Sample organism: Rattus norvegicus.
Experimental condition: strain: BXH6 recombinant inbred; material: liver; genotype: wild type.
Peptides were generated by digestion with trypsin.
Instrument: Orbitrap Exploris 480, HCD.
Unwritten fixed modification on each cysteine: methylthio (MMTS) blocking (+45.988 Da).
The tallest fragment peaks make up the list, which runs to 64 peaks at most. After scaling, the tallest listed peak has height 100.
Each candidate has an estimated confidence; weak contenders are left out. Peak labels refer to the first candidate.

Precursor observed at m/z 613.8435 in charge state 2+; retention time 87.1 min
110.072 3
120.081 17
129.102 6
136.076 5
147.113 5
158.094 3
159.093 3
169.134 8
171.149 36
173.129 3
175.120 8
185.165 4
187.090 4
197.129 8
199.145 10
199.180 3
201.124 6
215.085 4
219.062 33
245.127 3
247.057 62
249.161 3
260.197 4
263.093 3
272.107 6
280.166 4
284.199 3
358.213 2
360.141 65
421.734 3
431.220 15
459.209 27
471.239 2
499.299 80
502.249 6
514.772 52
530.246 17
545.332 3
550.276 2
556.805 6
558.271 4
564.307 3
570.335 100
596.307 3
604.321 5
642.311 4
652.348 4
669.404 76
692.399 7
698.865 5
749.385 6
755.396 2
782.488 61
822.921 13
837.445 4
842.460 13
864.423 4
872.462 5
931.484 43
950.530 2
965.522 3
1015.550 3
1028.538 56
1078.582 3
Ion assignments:
- 175.120: y1
- 499.299: y5
- 570.335: y6
- 669.404: y7
- 782.488: y8
- 931.484: y9
- 1028.538: y10
- 514.772: y10²⁺
- 564.307: y11²⁺
- 199.145: b2
- 158.094: y1-NH3
- 171.149: a2
- 169.134: internal VP-CO
- 197.129: internal VP
- 219.062: internal PC-CO
- 247.057: internal PC
- 284.199: internal LVA
- 360.141: internal PCL
- 459.209: internal VPCL
- 530.246: internal PCLVA
Leading candidate: VVPCLVAPVAGR
Estimated probability: 99%
Competing matches: -
Formula: C54H95N15O13S2; Monoisotopic mass: 1225.6675 Da; Error: +4.0 ppm; Intensity explained: 78%; Backbone bonds with an ion: 8 of 11; Measured neutral mass: 1225.672 Da; Order taken from the database: P8-G11